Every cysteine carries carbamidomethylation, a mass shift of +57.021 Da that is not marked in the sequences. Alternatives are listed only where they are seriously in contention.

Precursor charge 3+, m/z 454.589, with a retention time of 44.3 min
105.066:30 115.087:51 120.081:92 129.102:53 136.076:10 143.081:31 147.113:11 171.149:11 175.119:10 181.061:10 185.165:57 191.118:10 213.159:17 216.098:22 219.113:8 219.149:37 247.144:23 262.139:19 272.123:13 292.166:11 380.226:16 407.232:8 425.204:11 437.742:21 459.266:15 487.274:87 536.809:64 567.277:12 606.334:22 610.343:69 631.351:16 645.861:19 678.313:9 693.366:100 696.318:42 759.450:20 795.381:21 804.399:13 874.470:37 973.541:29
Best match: AAFVVDKARQEK [confident]
Mods: none
Elemental formula: C60H100N18O18
Calculated monoisotopic mass: 1360.7463 Da
Explained intensity: 61%
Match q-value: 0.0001
Source protein: Prohibitin-2 (PHB2, P50085)
Residues: 227-238
Taxon: Saccharomyces cerevisiae
Measured neutral mass: 1360.745 Da
Order not fixed by the main ion series: A8-E11
Ions assigned:
115.087: a2
120.081: imm. F
129.102: y1-H2O
143.081: b2
147.113: y1
191.118: internal AF-CO
219.113: internal AF
219.149: internal FV-CO
247.144: internal FV
380.226: y6++
407.232: y10+++
437.742: y7++
487.274: y8++
536.809: y9++
610.343: y10++
631.351: y5
645.861: y11++
759.450: y6
874.470: y7
973.541: y8

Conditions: The sample was taken from Saccharomyces cerevisiae. Protein cleavage by trypsin. Spectra from Orbitrap Exploris 480.